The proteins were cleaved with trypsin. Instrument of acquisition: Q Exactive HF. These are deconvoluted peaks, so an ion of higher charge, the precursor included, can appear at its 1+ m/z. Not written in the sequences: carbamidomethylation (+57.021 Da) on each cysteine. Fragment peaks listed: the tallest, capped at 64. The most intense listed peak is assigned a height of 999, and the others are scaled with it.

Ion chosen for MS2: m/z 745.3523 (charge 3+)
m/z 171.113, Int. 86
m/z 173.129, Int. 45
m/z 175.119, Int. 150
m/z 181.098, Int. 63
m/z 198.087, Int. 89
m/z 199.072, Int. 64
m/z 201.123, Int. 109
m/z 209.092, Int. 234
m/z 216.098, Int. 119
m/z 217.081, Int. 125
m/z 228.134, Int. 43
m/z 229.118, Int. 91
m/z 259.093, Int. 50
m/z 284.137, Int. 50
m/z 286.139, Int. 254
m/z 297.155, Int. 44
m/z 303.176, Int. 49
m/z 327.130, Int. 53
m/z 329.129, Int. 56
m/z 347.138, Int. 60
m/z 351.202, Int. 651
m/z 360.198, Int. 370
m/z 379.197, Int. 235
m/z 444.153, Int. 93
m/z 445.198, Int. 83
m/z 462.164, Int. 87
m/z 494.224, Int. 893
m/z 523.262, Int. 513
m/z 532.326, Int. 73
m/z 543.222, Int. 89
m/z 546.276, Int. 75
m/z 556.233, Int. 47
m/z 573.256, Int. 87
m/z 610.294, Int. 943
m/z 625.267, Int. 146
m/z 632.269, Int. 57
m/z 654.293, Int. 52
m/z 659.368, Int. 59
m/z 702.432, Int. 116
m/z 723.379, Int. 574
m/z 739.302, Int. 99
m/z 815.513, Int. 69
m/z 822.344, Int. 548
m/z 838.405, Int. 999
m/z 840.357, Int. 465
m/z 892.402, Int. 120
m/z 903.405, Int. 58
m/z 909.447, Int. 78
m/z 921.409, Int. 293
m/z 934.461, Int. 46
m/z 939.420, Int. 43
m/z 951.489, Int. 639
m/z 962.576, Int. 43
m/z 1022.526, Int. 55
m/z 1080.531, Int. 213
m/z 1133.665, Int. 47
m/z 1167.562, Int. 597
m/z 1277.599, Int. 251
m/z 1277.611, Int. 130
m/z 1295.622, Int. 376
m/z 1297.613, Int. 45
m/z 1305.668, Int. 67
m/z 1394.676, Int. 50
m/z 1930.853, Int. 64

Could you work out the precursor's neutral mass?
2233.035 Da, i.e. (m/z − 1.00728) × 3.

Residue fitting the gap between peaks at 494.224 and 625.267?
It works out to 131.043, which fits methionine (M) (residue mass 131.040).

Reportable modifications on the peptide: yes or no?
Yes. Reportable: cyclisation to pyroglutamate on the N-terminus.

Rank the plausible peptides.
(pyro)-QPGLDMNTVQSELDLSYGQR
Confidence: secure, 99%

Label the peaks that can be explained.
838.405 -> y(7), 610.294 -> y(5), 494.224 -> b(5), 351.202 -> a(4), 951.489 -> y(8), 1167.562 -> y(10), 723.379 -> y(6), 822.344 -> b(8)-H2O, 523.262 -> y(4), 840.357 -> b(8), 1295.622 -> y(11), 360.198 -> y(3), 921.409 -> b(9)-H2O, 286.139 -> int(GLD), 379.197 -> b(4), 209.092 -> b(2), 1080.531 -> y(9), 175.119 -> y(1), 625.267 -> b(6), 1277.611 -> y(11)-H2O, 217.081 -> int(SE), 216.098 -> int(NT), 201.123 -> int(TV), 739.302 -> b(7), 229.118 -> int(LD), 198.087 -> int(NT-H2O), 462.164 -> int(DMNT), 171.113 -> int(GL), 199.072 -> int(SE-H2O), 181.098 -> a(2), 347.138 -> int(MNT), 329.129 -> int(MNT-H2O), 303.176 -> y(2), 934.461 -> y(8)-NH3, 173.129 -> int(TV-CO), 228.134 -> int(VQ), 939.420 -> b(9)

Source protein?
Glucose-6-phosphate 1-dehydrogenase 6, cytoplasmic (G6PD6, Q9FJI5), residues 409 to 428; number of other genes with the same peptide: 1.

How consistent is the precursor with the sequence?
m/z calculated: 745.3513. Resulting error: +1.3 ppm.